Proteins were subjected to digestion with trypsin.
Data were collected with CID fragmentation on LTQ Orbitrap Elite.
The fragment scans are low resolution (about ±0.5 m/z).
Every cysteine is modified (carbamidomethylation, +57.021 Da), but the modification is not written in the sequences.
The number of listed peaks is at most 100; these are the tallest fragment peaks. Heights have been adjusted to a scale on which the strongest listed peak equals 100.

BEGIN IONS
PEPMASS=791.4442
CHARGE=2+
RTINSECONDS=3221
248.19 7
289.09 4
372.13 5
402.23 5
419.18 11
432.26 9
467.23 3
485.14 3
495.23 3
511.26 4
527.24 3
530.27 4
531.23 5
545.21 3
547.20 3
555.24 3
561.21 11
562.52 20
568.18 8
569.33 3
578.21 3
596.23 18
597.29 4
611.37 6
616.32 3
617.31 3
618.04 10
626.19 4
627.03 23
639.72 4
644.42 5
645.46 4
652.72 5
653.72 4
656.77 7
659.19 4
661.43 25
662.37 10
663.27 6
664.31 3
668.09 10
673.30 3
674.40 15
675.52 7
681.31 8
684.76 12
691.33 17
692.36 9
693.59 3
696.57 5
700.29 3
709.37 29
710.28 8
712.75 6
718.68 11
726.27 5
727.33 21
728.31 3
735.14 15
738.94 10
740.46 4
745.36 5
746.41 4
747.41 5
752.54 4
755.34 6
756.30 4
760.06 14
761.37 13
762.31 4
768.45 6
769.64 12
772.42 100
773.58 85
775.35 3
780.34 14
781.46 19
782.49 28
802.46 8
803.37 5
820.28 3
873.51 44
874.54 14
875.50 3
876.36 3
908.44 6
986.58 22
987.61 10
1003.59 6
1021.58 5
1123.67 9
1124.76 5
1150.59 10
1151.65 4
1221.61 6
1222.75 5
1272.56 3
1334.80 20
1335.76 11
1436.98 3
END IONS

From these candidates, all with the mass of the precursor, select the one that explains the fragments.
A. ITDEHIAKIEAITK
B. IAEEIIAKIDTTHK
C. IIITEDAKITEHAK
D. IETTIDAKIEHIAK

A

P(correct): 99%
Peak annotations:
248.19 → y(2)
432.26 → y(4)
561.21 → y(5)
674.40 → y(6)
802.46 → y(7)
873.51 → y(8)
986.58 → y(9)
1123.67 → y(10)
562.52 → y(10)++
627.03 → y(11)++
735.14 → y(13)++
596.23 → b(5)
709.37 → b(6)
780.34 → b(7)
908.44 → b(8)
1021.58 → b(9)
1150.59 → b(10)
1221.61 → b(11)
1334.80 → b(12)
668.09 → b(12)++
618.04 → y(11)-H2O++
578.21 → b(5)-H2O
691.33 → b(6)-H2O
1003.59 → b(9)-H2O
568.18 → a(5)
681.31 → a(6)
782.49 → p-H2O++
597.29 → b(5) M+1
675.52 → y(6) M+1
692.36 → b(6)-H2O M+1
710.28 → b(6) M+1
803.37 → y(7) M+1
874.54 → y(8) M+1
987.61 → y(9) M+1
1124.76 → y(10) M+1
1151.65 → b(10) M+1
1222.75 → b(11) M+1
1335.76 → b(12) M+1